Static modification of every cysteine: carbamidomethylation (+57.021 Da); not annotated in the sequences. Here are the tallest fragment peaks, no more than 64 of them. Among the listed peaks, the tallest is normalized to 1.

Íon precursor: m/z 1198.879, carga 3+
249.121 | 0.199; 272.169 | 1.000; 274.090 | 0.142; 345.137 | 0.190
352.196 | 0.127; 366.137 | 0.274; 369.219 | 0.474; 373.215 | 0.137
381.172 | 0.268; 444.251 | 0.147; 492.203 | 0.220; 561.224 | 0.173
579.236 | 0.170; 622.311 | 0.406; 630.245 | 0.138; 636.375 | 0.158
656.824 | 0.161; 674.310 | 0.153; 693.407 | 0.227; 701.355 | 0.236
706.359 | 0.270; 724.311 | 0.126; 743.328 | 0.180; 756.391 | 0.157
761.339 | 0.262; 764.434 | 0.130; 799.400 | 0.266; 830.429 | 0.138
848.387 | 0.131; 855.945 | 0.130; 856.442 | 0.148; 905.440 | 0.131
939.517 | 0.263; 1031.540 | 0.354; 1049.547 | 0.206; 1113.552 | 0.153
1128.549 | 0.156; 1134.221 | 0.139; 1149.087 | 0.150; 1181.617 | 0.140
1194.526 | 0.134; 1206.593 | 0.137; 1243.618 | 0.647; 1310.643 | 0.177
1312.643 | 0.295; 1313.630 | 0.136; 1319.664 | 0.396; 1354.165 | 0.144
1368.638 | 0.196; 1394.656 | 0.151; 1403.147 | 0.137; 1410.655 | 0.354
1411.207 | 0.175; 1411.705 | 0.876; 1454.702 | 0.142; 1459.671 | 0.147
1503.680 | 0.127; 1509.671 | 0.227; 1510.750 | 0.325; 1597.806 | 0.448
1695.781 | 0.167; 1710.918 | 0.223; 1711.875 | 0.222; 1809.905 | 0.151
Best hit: FTDQSLS(ph)PEDAESLSVLSVVS(ph)PDTTKQEATPR - secure
Modified residues: phosphorylation on S7 and phosphorylation on S21
Matched intensity: 63%
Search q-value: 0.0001
Precursor neutral mass: 3593.615 Da
Interpreted peaks: 249.121: b2 | 272.169: y2 | 345.137: internal TDQ | 366.137: internal VVS(ph) | 373.215: y3 | 444.251: y4 | 492.203: b4 | 561.224: b5-H2O | 579.236: b5 | 622.311: y11²⁺ | 656.824: y12-H3PO4²⁺ | 674.310: b6-H2O | 701.355: y6 | 706.359: y13-H3PO4²⁺ | 761.339: b7-H3PO4 | 799.400: y15-H3PO4²⁺ | 848.387: y15²⁺ | 855.945: y16-H3PO4²⁺ | 856.442: y16-H3PO4²⁺ M+1 | 1031.540: y9 | 1128.549: y10-H2O | 1149.087: y22-H3PO4²⁺ | 1206.593: y23-H3PO4²⁺ | 1243.618: y11 | 1312.643: y12-H3PO4 | 1319.664: y25-H3PO4²⁺ | 1368.638: y25²⁺ | 1403.147: y26-H3PO4²⁺ | 1411.705: y13-H3PO4 | 1459.671: y27-H3PO4²⁺ | 1509.671: y13 | 1510.750: y14-H3PO4 | 1597.806: y15-H3PO4 | 1695.781: y15

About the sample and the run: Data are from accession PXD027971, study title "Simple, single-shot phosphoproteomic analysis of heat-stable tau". Organisms in this study: Macaca mulatta and Rattus norvegicus. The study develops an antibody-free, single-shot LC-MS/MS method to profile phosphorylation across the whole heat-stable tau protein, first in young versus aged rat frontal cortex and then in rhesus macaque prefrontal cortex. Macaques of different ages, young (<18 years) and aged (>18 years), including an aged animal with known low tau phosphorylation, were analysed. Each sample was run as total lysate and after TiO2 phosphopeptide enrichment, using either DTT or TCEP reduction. The digest was prepared with trypsin. The spectra were recorded on Q Exactive.